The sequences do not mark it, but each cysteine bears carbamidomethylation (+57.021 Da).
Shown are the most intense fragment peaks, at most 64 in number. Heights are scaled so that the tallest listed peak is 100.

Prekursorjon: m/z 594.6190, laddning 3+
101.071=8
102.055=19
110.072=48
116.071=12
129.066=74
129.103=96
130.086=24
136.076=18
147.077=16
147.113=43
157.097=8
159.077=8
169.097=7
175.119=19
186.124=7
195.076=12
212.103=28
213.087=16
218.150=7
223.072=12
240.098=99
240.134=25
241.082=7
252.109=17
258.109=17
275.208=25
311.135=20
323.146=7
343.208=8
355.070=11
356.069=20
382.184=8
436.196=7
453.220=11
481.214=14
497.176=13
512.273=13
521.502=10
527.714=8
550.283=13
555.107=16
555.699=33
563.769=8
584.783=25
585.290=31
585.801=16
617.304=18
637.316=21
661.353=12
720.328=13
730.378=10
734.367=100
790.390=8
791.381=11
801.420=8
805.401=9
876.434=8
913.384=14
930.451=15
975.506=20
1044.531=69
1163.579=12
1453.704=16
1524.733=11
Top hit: EQASANHPAAAPSTGSSAK [very strong]
Modified residues: none | Theoretical neutral mass: 1780.8340 Da | Precursor error: +0.7 ppm | Matched intensity: 54% | Species: Homo sapiens
Matched peaks: y8+ 734.367, b2-H2O+ 240.098, y1-H2O+ 129.103, y12+ 1044.531, immonium H 110.072, y1+ 147.113, internal PAA 240.134, y1-NH3+ 130.086, y7+ 637.316, b3-H2O+ 311.135, a1+ 102.055, b2+ 258.109, internal NH 252.109, y16+ 1453.704, y11-NH3+ 930.451, y6+ 550.283, y13-H2O+ 1163.579, y17+ 1524.733, y9+ 805.401, immonium Q 101.071, internal AS 159.077, y10+ 876.434, internal ANH 323.146, y2+ 218.150, b2-NH3+ 241.082, internal PA 169.097

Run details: The biological material was derived from Homo sapiens. The sample: strain: HCT116 RAD21-mAID-mClover OsTIR1; material: chromatin-bound protein immunoprecipitate. Digestion was done with trypsin. Analysis was carried out on Q Exactive. Fragment peaks have been charge-reduced to 1+ wherever their charge could be determined.